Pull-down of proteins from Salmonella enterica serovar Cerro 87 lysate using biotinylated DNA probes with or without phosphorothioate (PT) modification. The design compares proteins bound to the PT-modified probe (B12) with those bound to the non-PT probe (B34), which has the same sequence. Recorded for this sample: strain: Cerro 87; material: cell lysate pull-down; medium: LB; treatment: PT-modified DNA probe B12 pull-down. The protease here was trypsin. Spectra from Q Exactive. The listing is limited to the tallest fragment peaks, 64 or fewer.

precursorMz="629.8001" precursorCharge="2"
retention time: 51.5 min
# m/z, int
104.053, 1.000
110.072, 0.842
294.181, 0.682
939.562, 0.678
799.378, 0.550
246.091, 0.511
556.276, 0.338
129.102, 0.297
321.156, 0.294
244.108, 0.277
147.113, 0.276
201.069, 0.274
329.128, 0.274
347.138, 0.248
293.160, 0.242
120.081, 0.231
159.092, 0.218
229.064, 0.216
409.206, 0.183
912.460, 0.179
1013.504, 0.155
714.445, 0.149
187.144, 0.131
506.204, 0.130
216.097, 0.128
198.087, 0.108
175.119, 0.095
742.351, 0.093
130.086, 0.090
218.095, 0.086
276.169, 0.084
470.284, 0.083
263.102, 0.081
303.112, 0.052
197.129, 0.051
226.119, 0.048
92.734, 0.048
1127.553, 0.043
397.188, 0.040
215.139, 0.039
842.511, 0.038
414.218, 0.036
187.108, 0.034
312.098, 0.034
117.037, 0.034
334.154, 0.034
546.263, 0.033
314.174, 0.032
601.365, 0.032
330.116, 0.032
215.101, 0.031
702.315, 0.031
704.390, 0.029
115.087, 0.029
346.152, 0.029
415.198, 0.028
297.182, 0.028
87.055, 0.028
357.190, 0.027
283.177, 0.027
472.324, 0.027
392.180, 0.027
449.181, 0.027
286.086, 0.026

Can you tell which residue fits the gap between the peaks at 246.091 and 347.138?
The residue mass of threonine (T) is 101.048, which matches the gap of 101.047.

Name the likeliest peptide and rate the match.
MNTLGWFDFK - confident, 99%

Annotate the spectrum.
87.06 N immonium, 104.05 M immonium, 120.08 F immonium, 129.10 y1-H2O, 130.09 y1-NH3, 147.11 y1, 159.09 W immonium, 187.14 int(TL-CO), 197.13 int(TL-H2O), 198.09 int(NT-H2O), 215.14 int(TL), 216.10 int(NT), 218.10 a2, 229.06 b2-NH3, 244.11 int(GW), 246.09 b2, 263.10 int(FD), 276.17 y2-H2O, 294.18 y2, 329.13 b3-H2O, 330.12 b3-NH3, 334.15 int(WF), 347.14 b3, 357.19 int(LGW), 392.18 y3-NH3, 409.21 y3, 449.18 int(WFD), 506.20 int(GWFD), 556.28 y4, 742.35 y5, 799.38 y6, 912.46 y7, 1013.50 y8, 1127.55 y9

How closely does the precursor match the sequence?
Theoretical m/z = 629.7999, thus error = +0.3 ppm.

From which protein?
HTH-type transcriptional regulator SgrR (sgrR, Q8ZRV0, Salmonella typhimurium), residues 534 to 543 (shared; other genes: 3).